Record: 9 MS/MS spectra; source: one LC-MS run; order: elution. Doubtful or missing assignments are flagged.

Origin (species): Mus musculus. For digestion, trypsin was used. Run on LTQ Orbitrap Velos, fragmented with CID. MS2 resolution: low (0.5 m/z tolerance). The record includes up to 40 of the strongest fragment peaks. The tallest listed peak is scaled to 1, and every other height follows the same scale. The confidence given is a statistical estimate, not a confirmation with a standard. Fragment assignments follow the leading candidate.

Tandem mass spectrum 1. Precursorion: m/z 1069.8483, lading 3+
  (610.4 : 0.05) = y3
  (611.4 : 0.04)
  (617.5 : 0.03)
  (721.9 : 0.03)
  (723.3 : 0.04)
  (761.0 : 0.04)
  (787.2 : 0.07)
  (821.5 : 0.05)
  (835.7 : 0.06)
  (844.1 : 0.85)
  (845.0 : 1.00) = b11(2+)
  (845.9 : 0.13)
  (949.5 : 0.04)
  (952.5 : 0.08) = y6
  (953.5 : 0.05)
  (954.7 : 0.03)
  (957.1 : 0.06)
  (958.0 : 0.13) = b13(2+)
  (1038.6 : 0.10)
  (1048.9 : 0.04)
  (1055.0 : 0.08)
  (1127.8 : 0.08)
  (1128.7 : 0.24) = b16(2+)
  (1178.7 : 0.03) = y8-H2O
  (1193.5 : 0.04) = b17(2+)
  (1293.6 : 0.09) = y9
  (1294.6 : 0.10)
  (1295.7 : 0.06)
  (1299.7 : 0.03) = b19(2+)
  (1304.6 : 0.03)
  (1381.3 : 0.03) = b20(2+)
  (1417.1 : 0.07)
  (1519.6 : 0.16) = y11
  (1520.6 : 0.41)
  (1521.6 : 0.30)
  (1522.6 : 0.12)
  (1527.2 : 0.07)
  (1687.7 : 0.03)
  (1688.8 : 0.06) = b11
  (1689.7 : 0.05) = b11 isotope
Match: [TMT6plex]-QREPTM[Oxidation]QWQE[Methyl]DPEPEDENVYAK[TMT6plex] (speculative) or [TMT6plex]-QRE[Methyl]PTM[Oxidation]QWQEDPEPEDENVYAK[TMT6plex] (speculative) or [TMT6plex]-QR[Methyl]EPTM[Oxidation]QWQEDPEPEDENVYAK[TMT6plex] (speculative)

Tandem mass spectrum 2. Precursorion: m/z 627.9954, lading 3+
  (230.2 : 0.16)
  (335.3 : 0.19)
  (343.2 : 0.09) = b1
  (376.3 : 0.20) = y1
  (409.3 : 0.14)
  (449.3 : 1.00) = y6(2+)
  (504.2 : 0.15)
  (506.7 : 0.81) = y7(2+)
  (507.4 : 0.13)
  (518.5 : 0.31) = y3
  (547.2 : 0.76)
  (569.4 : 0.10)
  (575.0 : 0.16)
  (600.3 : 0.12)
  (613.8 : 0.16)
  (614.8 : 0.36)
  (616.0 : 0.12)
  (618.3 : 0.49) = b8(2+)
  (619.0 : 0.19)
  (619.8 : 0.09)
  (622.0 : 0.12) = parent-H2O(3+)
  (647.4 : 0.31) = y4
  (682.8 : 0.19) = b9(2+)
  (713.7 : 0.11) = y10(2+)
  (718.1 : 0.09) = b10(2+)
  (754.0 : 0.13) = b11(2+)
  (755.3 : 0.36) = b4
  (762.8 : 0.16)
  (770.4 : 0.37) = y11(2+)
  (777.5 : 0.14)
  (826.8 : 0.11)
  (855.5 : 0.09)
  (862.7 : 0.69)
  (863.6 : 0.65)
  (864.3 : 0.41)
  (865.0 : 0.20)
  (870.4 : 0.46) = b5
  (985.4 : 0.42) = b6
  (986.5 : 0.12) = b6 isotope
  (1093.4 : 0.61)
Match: [TMT6plex]-ILAC[Nethylmaleimide]DDLDEAAK[TMT6plex] + a sodium ion in place of a proton (+21.982 Da) (site open) (good)
Protein match: Succinate--CoA ligase [ADP-forming] subunit beta, mitochondrial (Sucla2, Q9Z2I9)
Residues: 427-438

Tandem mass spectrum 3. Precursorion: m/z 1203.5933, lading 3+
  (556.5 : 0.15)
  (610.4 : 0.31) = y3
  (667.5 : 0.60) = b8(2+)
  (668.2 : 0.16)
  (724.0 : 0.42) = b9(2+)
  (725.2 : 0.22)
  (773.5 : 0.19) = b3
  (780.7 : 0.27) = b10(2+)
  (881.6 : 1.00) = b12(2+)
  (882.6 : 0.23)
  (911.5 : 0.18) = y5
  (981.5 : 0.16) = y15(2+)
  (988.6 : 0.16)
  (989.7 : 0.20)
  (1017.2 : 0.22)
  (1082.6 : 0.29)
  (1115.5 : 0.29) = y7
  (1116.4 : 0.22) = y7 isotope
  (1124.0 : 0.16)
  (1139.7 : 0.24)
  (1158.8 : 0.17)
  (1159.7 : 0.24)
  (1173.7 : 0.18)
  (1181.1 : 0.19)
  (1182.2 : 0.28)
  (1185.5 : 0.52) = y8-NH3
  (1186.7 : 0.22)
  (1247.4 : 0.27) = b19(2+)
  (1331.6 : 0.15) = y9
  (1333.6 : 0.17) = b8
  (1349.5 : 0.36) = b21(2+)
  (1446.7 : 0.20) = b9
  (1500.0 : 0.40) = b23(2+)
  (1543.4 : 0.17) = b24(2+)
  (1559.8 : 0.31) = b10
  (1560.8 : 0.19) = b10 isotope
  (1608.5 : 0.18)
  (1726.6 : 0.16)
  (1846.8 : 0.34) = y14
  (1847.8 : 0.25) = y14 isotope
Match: [TMT6plex]-K[TMT6plex]ADMANEDLLSDGTNENESGFWDSFK[TMT6plex] via the M+1 peak (fair) or [TMT6plex]-K[TMT6plex]ADMANEDLLSDGTN[Deamidated]ENESGFWDSFK[TMT6plex] (speculative) or [TMT6plex]-K[TMT6plex]ADMANEDLLSDGTNEN[Deamidated]ESGFWDSFK[TMT6plex] (speculative)
Protein match: UDP-glucose:glycoprotein glucosyltransferase 1 (Uggt1, Q6P5E4)
Residues: 1212-1237

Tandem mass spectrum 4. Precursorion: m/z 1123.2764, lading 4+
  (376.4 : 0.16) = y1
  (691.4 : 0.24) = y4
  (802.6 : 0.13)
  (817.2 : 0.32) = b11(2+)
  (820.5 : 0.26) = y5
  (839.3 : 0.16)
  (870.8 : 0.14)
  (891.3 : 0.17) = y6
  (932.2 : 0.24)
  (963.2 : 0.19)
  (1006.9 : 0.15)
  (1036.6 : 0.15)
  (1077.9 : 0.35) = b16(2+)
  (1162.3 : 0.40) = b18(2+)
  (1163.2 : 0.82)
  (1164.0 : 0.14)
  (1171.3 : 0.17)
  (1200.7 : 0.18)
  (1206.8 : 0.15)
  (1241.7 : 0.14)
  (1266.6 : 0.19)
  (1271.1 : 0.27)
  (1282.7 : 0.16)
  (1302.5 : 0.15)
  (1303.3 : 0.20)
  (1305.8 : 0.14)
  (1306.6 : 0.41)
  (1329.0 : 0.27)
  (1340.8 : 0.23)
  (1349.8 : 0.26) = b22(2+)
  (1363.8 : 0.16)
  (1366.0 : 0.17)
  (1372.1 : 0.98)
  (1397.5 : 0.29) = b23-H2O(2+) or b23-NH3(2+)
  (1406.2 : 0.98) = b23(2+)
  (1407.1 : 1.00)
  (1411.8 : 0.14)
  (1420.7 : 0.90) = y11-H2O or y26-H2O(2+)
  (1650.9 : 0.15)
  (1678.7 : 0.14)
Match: [TMT6plex]-LEDQMQEDREEGSFTEGLSEASLPSGLM[Oxidation]E[Methyl]GSAEDAEK[TMT6plex] (speculative)

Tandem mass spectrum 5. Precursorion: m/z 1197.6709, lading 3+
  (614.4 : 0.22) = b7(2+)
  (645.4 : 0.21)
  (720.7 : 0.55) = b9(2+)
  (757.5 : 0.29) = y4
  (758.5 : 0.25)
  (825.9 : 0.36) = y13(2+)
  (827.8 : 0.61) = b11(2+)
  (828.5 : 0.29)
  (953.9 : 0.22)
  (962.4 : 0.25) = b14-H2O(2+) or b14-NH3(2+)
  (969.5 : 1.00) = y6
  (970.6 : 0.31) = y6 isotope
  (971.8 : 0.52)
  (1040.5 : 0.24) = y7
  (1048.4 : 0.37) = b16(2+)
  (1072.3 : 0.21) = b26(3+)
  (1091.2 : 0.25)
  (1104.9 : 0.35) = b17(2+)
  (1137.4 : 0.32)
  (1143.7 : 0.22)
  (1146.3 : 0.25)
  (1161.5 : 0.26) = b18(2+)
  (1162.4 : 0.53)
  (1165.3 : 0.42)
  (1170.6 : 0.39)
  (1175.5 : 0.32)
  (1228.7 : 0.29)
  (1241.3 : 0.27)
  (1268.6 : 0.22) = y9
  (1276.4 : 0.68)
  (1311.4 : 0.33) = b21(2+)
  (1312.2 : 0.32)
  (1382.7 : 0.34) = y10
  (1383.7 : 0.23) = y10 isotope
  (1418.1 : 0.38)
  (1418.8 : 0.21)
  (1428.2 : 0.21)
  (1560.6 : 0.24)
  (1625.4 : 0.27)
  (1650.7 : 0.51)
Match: [TMT6plex]-LEGEIK[TMT6plex]VPDVDISSPGINVEAPDIHMK[TMT6plex] via the M+1 peak (tentative) or [TMT6plex]-LEGEIK[TMT6plex]VPDVDISSPGIN[Deamidated]VEAPDIHMK[TMT6plex] (speculative)
Protein match: AHNAK nucleoprotein (Ahnak, E9Q616)
Residues: 4893-4919

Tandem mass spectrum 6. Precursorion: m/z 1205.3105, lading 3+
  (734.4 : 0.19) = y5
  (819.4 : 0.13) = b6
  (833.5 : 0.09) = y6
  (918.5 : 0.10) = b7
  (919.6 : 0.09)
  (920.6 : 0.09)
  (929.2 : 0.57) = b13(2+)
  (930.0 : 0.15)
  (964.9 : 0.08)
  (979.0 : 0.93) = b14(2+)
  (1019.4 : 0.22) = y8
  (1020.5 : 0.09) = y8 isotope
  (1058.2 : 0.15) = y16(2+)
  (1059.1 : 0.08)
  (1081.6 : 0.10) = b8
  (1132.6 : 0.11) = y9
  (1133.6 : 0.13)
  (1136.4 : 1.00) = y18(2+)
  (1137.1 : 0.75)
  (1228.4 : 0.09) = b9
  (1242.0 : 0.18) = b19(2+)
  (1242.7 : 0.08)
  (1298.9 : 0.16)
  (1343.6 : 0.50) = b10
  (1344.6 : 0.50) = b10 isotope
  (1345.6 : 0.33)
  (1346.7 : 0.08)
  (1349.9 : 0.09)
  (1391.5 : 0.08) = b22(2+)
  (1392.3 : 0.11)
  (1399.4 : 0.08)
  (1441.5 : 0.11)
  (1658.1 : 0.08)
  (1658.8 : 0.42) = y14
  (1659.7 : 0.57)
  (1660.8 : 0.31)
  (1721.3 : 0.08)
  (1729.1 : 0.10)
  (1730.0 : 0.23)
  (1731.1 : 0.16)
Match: [TMT6plex]-ASNTSEVYFDGVK[TMT6plex]VPSENVLGEVGD[Dehydrated]GFK[TMT6plex] (speculative)

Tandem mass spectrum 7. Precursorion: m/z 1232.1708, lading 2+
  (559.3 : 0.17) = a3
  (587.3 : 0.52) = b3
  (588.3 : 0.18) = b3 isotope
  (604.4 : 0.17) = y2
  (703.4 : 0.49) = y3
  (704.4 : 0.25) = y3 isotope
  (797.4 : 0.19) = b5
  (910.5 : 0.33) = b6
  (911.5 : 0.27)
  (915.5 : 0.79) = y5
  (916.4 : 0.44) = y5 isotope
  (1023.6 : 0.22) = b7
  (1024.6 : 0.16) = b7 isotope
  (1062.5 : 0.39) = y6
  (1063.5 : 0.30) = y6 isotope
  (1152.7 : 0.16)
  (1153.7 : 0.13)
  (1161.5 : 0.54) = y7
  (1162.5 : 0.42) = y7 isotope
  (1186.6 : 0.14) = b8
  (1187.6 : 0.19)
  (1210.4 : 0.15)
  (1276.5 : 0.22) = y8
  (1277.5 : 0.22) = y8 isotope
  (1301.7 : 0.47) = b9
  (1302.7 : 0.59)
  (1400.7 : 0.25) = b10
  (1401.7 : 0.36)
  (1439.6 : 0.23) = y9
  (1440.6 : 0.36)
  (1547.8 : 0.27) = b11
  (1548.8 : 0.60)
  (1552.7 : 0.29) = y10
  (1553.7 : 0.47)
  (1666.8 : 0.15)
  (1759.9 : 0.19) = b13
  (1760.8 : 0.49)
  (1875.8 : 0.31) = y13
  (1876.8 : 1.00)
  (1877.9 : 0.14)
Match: [TMT6plex]-HGYPLILYDVFPDVC[Nethylmaleimide]K[TMT6plex] via the M+1 peak (firm)
Calculated monoisotopic mass: 2461.3121 Da
Protein match: 3-hydroxyisobutyrate dehydrogenase, mitochondrial (Hibadh, Q99L13)
Residues: 60-75
Order not fixed by the main ion series: H1-Y3, P4-L5, P12-D13, C15-K16

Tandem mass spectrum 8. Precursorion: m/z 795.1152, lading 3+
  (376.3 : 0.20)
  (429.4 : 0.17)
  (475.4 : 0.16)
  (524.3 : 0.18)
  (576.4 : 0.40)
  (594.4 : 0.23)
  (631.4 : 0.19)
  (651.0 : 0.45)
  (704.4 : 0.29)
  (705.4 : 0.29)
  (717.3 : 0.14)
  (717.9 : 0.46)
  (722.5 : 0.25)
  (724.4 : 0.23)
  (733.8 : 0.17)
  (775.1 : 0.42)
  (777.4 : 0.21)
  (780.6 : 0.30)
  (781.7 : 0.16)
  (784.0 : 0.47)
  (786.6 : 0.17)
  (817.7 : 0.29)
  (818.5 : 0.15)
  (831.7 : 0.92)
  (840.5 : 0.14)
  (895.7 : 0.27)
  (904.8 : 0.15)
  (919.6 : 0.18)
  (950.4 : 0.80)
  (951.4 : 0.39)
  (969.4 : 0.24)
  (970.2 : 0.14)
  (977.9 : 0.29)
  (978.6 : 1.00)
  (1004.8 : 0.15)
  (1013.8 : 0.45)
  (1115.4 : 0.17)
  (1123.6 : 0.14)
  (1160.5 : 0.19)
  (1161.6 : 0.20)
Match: not identified

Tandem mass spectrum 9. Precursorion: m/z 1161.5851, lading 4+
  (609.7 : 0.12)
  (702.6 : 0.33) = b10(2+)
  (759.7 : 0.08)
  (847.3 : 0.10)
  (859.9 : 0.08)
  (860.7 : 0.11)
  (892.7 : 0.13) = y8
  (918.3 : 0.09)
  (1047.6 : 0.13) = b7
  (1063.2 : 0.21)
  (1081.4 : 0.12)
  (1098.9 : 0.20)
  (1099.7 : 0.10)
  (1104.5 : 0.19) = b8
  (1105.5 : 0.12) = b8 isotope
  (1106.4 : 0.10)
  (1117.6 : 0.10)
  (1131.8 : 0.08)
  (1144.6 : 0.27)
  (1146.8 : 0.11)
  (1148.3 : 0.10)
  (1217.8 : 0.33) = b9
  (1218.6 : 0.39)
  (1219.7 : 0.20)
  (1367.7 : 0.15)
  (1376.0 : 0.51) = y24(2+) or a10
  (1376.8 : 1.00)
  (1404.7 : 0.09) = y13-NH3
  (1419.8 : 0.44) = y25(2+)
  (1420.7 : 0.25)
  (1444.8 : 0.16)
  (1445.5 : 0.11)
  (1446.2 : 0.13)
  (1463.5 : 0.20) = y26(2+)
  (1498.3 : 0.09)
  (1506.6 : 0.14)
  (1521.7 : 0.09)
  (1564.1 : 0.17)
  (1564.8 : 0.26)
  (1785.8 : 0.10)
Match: [TMT6plex]-VQADEQFGIWLDSSSPEQTVPYLWSEETPTTPIGQ[Deamidated]AIHR (speculative) or [TMT6plex]-VQADEQFGIWLDSSSPEQTVPYLWSEETPTTPIGQAIHR via the M+1 peak (speculative)